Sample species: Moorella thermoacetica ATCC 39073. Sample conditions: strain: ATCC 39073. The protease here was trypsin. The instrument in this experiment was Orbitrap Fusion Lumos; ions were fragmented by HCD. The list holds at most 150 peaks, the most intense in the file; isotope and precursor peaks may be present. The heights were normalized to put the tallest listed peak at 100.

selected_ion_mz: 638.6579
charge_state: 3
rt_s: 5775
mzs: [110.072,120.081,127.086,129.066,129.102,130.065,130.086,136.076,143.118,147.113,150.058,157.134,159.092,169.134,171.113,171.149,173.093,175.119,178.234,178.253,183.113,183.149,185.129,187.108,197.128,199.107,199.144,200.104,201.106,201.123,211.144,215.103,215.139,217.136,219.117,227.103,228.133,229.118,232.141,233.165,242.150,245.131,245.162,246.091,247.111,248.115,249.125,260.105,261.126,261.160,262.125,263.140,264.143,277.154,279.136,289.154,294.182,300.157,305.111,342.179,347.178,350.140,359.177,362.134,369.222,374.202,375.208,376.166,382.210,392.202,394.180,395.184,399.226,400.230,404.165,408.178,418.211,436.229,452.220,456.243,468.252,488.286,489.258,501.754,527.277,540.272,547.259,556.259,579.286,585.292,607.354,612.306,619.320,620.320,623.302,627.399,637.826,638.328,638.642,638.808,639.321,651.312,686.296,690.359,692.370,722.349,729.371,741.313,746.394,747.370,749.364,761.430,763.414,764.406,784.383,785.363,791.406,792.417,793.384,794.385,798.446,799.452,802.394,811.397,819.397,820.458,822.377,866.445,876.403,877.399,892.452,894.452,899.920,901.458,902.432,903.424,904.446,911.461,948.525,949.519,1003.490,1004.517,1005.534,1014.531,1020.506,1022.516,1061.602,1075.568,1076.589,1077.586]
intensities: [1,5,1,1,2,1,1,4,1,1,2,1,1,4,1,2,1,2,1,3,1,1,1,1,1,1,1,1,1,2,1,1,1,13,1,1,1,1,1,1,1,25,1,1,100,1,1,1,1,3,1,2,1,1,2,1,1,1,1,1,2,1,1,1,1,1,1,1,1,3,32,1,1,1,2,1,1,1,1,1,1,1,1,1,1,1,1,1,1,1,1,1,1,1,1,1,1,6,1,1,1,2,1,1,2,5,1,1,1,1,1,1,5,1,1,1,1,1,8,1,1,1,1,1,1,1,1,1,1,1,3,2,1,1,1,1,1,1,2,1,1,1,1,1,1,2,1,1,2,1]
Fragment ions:
m/z 408.178: y3 +PEY
m/z 651.312: y5 +SR
m/z 722.349: y6 +A
m/z 793.384: y7 +A
m/z 892.452: y8 +V
m/z 1020.506: y9 +Q
m/z 229.118: b2 +DL
m/z 579.286: b5 +VHN
m/z 692.370: b6 +L
m/z 763.414: b7 +A
m/z 382.210: b7^2
m/z 894.452: b8 +M
m/z 1022.516: b9 +Q
m/z 547.259: y4-NH3
m/z 1003.490: y9-NH3
m/z 501.754: y9-H2O^2
m/z 746.394: b7-NH3
m/z 201.123: a2
m/z 110.072: imm(H)
m/z 136.076: imm(Y)
m/z 794.385: y7+i
Likeliest peptide: DLVHNLAMQVAASRPEY (highly likely, 90%)
Modified residues: none
Monoisotopic mass: 1912.9465 Da
Precursor error: +2.8 ppm
Matched intensity: 13%
Bond coverage: 10 of 16
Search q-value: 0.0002
Termini: one end was not made by the enzyme
Order taken from the database: D1-L2, V3-N5, S13-R14, P15-Y17